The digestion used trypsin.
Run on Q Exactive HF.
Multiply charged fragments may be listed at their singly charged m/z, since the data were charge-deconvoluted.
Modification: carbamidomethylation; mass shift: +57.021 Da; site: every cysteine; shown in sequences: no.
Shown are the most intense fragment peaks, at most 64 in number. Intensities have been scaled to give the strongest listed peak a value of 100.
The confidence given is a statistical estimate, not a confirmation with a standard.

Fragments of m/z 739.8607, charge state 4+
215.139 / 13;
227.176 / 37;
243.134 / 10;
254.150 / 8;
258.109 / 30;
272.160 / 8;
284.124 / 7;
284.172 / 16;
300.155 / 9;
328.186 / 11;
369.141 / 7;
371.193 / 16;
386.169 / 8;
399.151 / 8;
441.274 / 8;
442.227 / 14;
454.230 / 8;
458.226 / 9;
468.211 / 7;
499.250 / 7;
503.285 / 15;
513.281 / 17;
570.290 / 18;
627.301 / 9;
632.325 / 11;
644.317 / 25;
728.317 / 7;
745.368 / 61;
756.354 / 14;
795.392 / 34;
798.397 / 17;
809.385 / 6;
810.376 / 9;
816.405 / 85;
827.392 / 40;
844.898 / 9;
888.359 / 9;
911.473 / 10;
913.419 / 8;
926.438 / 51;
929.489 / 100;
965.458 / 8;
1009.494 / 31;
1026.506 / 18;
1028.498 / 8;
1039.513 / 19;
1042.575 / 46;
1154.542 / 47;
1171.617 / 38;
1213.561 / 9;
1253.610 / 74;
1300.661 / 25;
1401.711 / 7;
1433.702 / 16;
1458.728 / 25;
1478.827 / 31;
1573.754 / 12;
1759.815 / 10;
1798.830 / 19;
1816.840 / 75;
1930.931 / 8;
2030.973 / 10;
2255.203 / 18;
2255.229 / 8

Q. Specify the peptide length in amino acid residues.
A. Residue count: 29.

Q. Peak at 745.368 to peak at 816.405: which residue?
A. Subtraction gives 71.037, which matches the residue mass of alanine (A) (71.037).

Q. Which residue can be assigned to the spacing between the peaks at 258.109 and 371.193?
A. Measured gap 113.084 versus residue mass 113.084: a match to leucine or isoleucine (L/I).

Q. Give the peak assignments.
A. 284.172: y2+ | 513.281: y4+ | 644.317: y5+ | 745.368: y6+ | 816.405: y7+ | 929.489: y8+ | 1042.575: y9+ | 1171.617: y10+ | 1300.661: y11+ | 1401.711: y12+ | 1458.728: y13+ | 1573.754: y14+ | 844.898: y15++ | 1759.815: y16+ | 1816.840: y17+ | 965.458: y18++ | 2030.973: y19+ | 258.109: b3+ | 371.193: b4+ | 442.227: b5+ | 570.290: b6+ | 756.354: b8+ | 827.392: b9+ | 798.397: y7-H2O+ | 911.473: y8-H2O+ | 1798.830: y17-H2O+ | 809.385: b9-H2O+ | 1009.494: b11-H2O+ | 215.139: internal TI | 227.176: internal IL | 243.134: internal EL | 254.150: internal AVT-H2O | 272.160: internal AVT | 300.155: internal GEL | 386.169: internal AQGE

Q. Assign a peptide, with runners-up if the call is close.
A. AGELAQGEAVTIGADDGTEEILATMTQHK [very strong]

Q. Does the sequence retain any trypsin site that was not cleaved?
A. No site was missed.

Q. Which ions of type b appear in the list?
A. b3, b4, b5, b6, b8 and b9.

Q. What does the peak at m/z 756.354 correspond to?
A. Ion: b8+. m/z: 756.354. Corresponds to the first 8 residues (AGELAQGE), charge 1+.